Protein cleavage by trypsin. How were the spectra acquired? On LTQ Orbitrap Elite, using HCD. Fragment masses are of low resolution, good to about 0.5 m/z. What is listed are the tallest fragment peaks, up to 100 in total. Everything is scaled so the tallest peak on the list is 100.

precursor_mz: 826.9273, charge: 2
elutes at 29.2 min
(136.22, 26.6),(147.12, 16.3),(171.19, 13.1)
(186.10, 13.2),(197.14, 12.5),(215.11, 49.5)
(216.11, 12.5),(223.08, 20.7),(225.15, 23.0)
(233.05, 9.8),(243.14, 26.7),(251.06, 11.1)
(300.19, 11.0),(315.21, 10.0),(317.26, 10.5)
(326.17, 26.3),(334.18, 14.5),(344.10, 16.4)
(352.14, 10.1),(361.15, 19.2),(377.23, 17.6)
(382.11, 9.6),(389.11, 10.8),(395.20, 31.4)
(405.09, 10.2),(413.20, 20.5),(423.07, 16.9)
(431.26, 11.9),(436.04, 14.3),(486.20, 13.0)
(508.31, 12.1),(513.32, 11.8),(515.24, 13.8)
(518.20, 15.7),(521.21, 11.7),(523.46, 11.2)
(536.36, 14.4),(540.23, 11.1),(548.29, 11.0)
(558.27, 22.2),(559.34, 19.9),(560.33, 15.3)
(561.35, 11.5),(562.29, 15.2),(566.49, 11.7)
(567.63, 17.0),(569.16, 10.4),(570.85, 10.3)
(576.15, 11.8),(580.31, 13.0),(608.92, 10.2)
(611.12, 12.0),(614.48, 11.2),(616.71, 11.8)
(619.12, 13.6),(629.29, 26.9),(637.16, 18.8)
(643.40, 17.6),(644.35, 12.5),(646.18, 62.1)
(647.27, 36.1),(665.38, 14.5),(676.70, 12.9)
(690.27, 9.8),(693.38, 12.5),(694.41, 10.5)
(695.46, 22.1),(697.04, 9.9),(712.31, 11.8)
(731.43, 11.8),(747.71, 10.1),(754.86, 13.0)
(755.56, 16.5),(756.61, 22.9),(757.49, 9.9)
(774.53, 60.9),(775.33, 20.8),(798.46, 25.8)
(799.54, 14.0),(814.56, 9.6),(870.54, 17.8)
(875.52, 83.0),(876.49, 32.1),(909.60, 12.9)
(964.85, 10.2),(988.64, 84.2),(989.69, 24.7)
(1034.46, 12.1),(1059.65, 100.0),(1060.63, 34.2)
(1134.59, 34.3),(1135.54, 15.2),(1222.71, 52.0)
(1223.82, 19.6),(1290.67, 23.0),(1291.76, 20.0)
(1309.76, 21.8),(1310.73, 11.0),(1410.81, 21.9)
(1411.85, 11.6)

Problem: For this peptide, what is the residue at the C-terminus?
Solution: Lysine [K].

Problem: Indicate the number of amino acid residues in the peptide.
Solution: Number of residues: 15.

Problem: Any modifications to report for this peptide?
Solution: No.

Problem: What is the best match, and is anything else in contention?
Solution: ELTSYALTQSNQGIK 99%

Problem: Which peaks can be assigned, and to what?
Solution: 136.22 (Imm-Y); 147.12 (y1); 215.11 (a2); 225.15 (b2-H2O); 243.14 (b2); 317.26 (y3); 326.17 (b3-H2O); 344.10 (b3); 413.20 (b4-H2O); 431.26 (b4); 559.34 (y5); 665.38 (b6); 774.53 (y7); 775.33 (y7 M+1); 875.52 (y8); 876.49 (y8 M+1); 988.64 (y9); 989.69 (y9 M+1); 1059.65 (y10); 1060.63 (y10 M+1); 1222.71 (y11); 1223.82 (y11 M+1); 1309.76 (y12); 1310.73 (y12 M+1); 1410.81 (y13); 1411.85 (y13 M+1)

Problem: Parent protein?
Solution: Putative phage major capsid protein (Ccel_3044, B8I904, Ruminiclostridium cellulolyticum), residues 21 to 35 (other genes whose proteins hold it: 1).

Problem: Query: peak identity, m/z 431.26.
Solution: The ion b4 accounts for m/z 431.26: the first 4 residues (ELTS), charge 1+.

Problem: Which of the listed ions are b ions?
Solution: b2, b3, b4 and b6.